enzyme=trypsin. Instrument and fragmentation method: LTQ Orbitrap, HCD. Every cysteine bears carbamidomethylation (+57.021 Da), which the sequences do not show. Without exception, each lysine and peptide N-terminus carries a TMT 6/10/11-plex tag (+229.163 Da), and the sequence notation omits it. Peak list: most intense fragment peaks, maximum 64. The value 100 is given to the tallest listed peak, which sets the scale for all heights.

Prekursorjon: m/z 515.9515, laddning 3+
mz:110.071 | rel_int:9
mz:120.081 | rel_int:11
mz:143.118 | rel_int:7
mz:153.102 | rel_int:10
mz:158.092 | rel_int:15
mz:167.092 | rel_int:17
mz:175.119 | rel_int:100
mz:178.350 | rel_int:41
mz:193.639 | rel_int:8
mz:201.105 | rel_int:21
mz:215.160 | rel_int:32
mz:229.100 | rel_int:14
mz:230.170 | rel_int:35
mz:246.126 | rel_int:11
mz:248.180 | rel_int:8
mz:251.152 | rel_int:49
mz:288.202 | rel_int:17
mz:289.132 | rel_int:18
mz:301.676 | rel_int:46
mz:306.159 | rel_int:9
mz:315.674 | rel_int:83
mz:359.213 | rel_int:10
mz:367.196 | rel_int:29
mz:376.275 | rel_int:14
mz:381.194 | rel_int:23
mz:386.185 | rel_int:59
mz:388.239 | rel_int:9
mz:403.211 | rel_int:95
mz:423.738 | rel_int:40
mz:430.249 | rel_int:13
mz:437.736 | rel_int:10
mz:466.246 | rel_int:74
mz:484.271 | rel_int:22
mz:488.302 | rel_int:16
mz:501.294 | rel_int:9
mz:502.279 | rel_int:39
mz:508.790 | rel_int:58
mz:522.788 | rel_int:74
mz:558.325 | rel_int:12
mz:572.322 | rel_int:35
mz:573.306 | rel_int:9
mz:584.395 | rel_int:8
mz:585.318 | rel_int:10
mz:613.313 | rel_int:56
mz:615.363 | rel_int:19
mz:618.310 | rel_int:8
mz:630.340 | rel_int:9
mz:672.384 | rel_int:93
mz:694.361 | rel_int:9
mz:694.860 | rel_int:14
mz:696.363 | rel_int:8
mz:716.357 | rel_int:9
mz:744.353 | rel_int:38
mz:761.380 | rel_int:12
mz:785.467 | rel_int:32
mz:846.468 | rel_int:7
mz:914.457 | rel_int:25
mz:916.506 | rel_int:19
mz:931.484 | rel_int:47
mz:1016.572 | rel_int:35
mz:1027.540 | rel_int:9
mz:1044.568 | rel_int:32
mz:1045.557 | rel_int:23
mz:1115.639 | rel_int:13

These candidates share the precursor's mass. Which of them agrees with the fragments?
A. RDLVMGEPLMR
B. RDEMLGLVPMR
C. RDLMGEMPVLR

B fits best. b and y ion matches: 6 for A, 22 for B and 9 for C.

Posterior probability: 99%
What each peak is: 175.119: y1 +R, 306.159: y2 +M, 403.211: y3 +P, 502.279: y4 +V, 615.363: y5 +L, 672.384: y6 +G, 785.467: y7 +L, 916.506: y8 +M, 1045.557: y9 +E, 193.639: b1^2 +R, 501.294: b2 +D, 251.152: b2^2, 630.340: b3 +E, 315.674: b3^2, 761.380: b4 +M, 381.194: b4^2, 437.736: b5^2 +L, 931.484: b6 +G, 466.246: b6^2, 1044.568: b7 +L, 522.788: b7^2, 572.322: b8^2 +V, 158.092: y1-NH3, 289.132: y2-NH3, 386.185: y3-NH3, 484.271: b2-NH3, 613.313: b3-NH3, 744.353: b4-NH3, 914.457: b6-NH3, 1027.540: b7-NH3, 1016.572: a7, 201.105: int. PM-CO, 229.100: int. PM, 230.170: intact tag